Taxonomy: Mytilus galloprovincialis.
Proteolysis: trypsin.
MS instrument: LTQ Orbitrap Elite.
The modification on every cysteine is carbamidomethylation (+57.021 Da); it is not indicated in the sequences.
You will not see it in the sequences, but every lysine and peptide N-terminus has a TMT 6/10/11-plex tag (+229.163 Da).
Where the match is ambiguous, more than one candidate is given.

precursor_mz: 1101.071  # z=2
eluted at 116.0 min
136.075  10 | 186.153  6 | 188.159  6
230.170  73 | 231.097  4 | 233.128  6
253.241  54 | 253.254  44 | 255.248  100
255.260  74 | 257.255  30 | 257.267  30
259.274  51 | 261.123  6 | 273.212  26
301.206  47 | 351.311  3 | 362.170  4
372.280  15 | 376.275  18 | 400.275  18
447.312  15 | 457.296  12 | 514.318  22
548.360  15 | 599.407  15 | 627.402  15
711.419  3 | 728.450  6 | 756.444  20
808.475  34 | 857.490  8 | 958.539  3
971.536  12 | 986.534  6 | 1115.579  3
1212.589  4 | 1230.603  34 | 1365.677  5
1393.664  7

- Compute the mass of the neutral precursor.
  The calculation (m/z − 1.00728) × 2 returns 2200.127 Da.

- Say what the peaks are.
  y1 376.275; y2 447.312; y3 548.360; y4 711.419; y5 808.475; y6 971.536; b1 301.206; b2 400.275; b3 457.296; b4 514.318; b5 627.402; b6 756.444; b7 857.490; b8 986.534; b9 1115.579; b10 1230.603; b11 1393.664; b10-H2O 1212.589; a1 273.212; a2 372.280; a5 599.407; a6 728.450; a8 958.539; a11 1365.677; internal PYT 362.170; imm. Y 136.075; intact tag 230.170

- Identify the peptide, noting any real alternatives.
  AVGGLETEEDYPYTAK (very high, 99%)

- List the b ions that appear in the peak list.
  b1, b2, b3, b4, b5, b6, b7, b8, b9, b10 and b11.

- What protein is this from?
  Cathepsin L (MGAL_10B048562, A0A8B6ERX1), residues 226 to 241.

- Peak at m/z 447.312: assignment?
  m/z: 447.312 | Ion: y2 | Description: the last 2 residues (AK), charge 1+